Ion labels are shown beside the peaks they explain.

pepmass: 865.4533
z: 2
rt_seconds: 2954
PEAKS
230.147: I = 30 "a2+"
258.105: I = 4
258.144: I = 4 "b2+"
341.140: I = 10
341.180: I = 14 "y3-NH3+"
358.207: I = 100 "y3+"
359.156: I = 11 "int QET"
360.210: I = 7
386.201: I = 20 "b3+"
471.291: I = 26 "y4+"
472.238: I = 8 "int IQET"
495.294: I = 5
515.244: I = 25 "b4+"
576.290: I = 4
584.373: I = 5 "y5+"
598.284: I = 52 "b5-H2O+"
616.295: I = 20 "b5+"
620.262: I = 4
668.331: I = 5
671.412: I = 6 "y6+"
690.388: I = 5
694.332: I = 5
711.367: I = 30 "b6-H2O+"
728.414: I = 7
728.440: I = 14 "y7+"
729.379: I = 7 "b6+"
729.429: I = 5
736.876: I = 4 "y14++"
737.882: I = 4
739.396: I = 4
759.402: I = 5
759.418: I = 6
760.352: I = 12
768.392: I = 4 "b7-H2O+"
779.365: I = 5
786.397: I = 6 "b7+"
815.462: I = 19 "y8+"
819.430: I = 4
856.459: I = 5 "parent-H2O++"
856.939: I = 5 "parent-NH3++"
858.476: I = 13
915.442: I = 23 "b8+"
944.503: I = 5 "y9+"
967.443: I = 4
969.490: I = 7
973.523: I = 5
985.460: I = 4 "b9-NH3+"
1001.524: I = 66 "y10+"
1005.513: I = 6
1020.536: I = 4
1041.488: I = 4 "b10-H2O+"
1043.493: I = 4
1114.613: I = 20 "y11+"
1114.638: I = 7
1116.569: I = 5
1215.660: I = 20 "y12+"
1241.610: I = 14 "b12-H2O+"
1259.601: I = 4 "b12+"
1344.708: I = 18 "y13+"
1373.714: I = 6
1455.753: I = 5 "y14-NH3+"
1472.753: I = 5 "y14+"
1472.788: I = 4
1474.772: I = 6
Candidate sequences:
#1 [Carbamidomethyl]-SIQETLGESGSLLPNK (likely, 70%)
#2 anything else (unlikely, 30%)

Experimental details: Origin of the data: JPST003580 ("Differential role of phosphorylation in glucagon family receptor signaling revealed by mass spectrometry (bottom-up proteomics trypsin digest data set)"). Sample from Homo sapiens. Recorded for this sample: strain: FreeStyle 293-F; material: cells; treatment: biotinylated GCGR agonist; dose: 1 µM; time: 10 min. Proteins were cut into peptides with trypsin.